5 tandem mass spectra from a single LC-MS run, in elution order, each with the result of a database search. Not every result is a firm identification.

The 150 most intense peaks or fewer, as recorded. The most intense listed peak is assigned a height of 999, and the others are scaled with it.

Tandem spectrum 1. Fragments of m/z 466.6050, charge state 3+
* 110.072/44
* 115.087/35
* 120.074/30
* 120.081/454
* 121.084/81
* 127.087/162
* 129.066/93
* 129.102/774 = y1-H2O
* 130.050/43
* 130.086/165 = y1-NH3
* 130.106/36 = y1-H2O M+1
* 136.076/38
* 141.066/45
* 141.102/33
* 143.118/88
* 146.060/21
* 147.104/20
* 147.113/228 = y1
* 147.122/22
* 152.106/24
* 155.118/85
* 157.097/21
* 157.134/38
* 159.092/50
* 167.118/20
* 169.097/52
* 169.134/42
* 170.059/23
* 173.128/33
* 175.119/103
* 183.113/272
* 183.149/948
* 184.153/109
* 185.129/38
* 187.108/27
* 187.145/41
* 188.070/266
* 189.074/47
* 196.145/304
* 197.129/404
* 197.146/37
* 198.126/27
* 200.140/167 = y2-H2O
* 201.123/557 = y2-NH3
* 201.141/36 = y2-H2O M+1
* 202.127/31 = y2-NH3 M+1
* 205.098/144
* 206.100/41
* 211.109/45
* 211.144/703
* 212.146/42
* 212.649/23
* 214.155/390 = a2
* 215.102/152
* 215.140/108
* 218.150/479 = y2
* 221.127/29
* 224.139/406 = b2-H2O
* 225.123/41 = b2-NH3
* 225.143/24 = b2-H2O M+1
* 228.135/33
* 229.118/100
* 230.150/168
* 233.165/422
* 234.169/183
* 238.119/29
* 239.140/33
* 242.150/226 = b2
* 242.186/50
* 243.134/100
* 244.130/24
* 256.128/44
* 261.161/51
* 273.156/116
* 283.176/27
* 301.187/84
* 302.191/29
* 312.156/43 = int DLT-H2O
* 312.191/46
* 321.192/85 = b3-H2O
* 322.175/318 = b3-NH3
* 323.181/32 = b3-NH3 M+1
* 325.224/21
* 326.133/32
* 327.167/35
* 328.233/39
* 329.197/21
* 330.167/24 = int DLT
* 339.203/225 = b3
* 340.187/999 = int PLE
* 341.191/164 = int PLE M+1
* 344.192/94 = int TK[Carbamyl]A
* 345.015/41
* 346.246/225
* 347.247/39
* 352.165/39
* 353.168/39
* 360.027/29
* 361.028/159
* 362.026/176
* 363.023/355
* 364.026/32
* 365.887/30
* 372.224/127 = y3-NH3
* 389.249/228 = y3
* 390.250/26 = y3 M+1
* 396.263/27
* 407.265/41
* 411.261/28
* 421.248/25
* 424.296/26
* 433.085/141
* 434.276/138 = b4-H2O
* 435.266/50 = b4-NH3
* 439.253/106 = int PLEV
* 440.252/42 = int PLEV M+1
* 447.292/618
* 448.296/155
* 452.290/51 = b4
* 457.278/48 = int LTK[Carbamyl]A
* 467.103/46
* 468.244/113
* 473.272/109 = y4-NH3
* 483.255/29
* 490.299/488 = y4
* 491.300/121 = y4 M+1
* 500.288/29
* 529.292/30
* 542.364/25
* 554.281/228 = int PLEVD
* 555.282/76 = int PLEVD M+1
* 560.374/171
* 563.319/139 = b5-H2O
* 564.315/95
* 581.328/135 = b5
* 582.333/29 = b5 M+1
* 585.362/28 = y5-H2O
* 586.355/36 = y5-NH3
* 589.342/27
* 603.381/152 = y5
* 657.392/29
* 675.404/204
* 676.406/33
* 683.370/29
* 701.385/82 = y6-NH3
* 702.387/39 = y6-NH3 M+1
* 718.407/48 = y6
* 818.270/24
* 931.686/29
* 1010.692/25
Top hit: QLPLEVDLTK[Carbamyl]AK
Est. probability: 90%
Molecular formula: C62H108N16O20
Error: +0.4 ppm
Protein's organism: Homo sapiens
Residues the ladder does not order: Q1-L2

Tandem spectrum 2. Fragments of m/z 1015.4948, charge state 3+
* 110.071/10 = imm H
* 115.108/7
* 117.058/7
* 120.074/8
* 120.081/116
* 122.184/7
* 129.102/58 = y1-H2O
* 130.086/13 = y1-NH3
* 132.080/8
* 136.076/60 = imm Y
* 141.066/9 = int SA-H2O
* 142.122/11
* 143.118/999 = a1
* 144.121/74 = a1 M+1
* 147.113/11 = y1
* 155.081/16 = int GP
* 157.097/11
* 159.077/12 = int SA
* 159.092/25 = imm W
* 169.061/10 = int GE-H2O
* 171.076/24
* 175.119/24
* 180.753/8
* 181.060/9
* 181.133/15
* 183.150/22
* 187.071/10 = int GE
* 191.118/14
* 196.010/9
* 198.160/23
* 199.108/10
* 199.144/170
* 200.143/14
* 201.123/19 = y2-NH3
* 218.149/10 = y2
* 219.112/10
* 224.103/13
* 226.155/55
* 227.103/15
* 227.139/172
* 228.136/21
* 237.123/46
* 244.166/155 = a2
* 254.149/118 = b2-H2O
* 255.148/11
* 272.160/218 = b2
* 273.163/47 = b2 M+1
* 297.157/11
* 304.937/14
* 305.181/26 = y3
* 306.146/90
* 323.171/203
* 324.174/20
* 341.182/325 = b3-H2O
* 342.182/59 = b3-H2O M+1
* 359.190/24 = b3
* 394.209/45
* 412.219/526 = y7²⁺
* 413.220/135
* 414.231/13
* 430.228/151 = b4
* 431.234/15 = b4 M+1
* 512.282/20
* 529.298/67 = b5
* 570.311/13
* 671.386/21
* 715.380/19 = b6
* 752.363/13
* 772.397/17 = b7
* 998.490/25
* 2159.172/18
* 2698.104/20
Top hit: [Carbamidomethyl]-ITSAVWGPLGEC[Carbamidomethyl]IIAGHESGELNQYSAK
Est. probability: 40%

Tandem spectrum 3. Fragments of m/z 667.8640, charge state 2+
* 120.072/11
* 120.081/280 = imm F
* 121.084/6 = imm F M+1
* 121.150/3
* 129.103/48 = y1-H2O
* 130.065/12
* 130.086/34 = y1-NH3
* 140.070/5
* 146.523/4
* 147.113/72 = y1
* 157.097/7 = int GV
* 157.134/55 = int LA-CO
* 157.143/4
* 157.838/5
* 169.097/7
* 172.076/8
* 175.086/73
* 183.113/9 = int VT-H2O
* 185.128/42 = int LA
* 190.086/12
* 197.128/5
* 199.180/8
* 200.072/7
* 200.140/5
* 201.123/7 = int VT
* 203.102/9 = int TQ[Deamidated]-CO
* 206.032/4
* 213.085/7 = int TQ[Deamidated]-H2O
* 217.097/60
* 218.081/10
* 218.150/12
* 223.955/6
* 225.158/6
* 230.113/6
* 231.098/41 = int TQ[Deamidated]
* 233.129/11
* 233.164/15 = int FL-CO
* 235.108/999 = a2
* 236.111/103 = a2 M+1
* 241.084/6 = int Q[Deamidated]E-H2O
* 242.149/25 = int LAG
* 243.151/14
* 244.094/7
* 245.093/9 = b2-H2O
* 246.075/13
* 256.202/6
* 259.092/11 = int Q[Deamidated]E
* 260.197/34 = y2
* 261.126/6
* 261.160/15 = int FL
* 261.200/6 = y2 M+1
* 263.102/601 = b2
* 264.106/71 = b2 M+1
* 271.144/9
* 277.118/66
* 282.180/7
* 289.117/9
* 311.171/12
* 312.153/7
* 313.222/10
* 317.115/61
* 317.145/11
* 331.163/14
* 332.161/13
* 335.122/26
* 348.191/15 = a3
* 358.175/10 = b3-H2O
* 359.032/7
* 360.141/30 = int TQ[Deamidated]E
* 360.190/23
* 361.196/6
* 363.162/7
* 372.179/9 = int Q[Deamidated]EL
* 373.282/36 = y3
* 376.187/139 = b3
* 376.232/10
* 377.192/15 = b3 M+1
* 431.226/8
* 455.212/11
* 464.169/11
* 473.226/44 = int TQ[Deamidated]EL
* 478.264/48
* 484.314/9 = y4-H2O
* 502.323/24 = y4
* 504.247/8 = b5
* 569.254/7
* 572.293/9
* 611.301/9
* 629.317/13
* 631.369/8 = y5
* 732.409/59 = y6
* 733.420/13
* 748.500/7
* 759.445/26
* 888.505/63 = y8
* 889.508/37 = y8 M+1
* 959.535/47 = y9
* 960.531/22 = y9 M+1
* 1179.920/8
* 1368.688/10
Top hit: DFLAGVTQ[Deamidated]ELIK
Est. probability: 95%
Molecular formula: C61H99N13O20
Error: +0.4 ppm
Protein's organism: Homo sapiens
Residues the ladder does not order: D1-F2

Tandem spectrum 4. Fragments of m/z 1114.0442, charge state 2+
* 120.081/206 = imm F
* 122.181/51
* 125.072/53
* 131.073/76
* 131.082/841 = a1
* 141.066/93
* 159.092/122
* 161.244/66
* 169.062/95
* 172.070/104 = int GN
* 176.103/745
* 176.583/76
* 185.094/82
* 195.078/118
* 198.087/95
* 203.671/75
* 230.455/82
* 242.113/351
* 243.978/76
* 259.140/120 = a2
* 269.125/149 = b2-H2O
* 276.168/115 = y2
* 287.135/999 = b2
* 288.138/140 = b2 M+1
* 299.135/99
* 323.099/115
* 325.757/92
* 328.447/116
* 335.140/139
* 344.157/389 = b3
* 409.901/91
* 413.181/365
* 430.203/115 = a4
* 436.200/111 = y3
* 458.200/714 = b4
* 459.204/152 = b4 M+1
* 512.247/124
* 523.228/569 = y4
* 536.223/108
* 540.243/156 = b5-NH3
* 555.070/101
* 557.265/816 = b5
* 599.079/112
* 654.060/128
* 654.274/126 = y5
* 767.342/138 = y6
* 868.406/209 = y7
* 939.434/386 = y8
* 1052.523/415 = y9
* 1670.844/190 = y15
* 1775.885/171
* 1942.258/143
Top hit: [Carbamidomethyl]-TQGNVFATDAILATLMSC[Carbamidomethyl]TR
Est. probability: 75%

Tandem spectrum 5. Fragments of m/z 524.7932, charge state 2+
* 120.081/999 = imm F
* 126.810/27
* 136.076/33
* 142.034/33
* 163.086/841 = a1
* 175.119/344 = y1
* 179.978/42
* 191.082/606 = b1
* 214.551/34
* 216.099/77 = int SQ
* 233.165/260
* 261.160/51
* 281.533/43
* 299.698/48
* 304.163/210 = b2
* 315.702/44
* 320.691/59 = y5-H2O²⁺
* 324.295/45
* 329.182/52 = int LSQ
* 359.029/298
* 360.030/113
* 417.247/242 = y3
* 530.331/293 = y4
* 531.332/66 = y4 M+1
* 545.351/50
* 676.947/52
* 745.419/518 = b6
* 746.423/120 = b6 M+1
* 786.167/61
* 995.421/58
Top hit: [Carbamyl]-FLSQLLER
Est. probability: 90%
Molecular formula: C47H77N13O14
Error: +0.5 ppm
Protein's organism: Homo sapiens
Residues the ladder does not order: S3-Q4

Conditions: The sample comes from Homo sapiens. The study maps proteins that co-purify with FLAG-tagged RAD52 in HEK293T cells and asks how the interactome changes when CPSF6 is depleted by shRNA. RAD52-FLAG pulldowns from CPSF6-knockdown and control-shRNA cells are compared, with an empty-vector FLAG pulldown as background control. Sample conditions: strain: HEK293T; material: cells; treatment: RAD52-FLAG bait; extract: anti-FLAG immunoprecipitation. The proteins had been digested by trypsin. The peptide ions were fragmented by HCD; the mass spectrometer was Q Exactive.